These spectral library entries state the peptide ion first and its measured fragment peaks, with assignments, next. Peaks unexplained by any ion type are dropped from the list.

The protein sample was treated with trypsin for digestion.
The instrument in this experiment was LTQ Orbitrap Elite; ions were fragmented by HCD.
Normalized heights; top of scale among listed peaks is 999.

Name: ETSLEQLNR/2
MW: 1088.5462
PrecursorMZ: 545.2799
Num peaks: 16
173.129 719 int SL-CO
175.119 205 y1
201.124 366 int SL
203.103 139 a2
213.086 91 b2-H2O
289.161 148 y2
300.119 147 b3-H2O
318.123 91 b3
402.247 276 y3
413.203 95 b4-H2O
513.285 214 y4-NH3
530.302 999 y4
642.327 197 y5-NH3
659.352 756 y5
772.429 236 y6
859.452 528 y7
Assignment confidence: 99%